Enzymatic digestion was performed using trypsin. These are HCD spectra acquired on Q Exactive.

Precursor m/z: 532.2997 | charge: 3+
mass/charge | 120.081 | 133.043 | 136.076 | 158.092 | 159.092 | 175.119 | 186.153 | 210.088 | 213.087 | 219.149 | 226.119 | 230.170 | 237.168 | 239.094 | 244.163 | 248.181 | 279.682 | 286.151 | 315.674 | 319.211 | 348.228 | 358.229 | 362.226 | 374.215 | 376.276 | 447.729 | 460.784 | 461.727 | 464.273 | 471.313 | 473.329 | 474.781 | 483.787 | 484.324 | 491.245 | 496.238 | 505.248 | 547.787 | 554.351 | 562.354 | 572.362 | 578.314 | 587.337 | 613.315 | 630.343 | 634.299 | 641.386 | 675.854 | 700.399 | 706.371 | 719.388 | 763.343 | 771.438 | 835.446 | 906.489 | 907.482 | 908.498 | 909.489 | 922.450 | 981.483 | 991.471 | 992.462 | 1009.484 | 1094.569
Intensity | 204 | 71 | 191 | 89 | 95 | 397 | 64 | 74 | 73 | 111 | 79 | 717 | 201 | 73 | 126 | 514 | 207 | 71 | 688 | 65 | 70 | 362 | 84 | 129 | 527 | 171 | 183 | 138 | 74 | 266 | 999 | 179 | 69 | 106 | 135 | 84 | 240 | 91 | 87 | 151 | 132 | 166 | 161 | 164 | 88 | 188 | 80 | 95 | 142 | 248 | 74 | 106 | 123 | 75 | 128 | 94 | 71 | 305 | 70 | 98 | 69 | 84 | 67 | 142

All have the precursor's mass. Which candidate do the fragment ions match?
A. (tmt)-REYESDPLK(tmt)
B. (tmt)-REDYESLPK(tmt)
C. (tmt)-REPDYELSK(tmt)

Chosen: B ((tmt)-REDYESLPK(tmt)). A count of matched b and y ions gives 4 for A, 9 for B and 1 for C.

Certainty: 0.99
Identified fragments: {"y2": 473.329, "intact tag": 230.170, "b3^2": 315.674, "y1": 376.276, "b6^2": 505.248, "y2^2": 237.168, "immonium Y": 136.076, "b3-NH3": 613.315, "b5^2": 461.727, "a6": 981.483, "b3": 630.343, "b6-H2O^2": 496.238, "b6-NH3": 992.462, "b5": 922.450, "b6-H2O": 991.471, "b6": 1009.484}